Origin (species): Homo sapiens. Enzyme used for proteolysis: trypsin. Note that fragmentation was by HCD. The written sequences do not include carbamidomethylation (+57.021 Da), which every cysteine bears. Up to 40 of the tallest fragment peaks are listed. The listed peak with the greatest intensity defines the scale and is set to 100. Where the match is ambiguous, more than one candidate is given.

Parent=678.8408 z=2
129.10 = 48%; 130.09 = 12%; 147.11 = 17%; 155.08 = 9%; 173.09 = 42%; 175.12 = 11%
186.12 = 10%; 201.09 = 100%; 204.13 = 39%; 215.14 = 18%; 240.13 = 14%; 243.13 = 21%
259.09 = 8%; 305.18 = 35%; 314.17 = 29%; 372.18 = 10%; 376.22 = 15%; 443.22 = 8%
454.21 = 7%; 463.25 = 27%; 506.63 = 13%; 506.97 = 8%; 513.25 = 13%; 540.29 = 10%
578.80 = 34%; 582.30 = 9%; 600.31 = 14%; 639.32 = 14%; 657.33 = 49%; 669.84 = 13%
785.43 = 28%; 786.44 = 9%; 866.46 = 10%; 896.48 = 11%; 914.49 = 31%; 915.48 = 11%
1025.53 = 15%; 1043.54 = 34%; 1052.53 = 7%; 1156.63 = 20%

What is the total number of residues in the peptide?
A total of 13 residues.

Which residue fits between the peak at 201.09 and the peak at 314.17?
The observed gap, 113.08, agrees with the residue mass of leucine or isoleucine (L/I), 113.08.

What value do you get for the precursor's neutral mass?
1355.667 Da [(m/z − 1.00728) × 2].

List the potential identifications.
AELEEKGHSATGK [99%]

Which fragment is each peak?
m/z 147.11: y1+
m/z 204.13: y2+
m/z 305.18: y3+
m/z 376.22: y4+
m/z 463.25: y5+
m/z 600.31: y6+
m/z 657.33: y7+
m/z 785.43: y8+
m/z 578.80: y11++
m/z 201.09: b2+
m/z 314.17: b3+
m/z 443.22: b4+
m/z 129.10: y1-H2O+
m/z 130.09: y1-NH3+
m/z 186.12: y2-H2O+
m/z 582.30: y6-H2O+
m/z 639.32: y7-H2O+
m/z 513.25: y10-H2O++
m/z 173.09: a2+
m/z 669.84: precursor-H2O++
m/z 215.14: int EL-CO
m/z 243.13: int EL
m/z 259.09: int EE
m/z 372.18: int ELE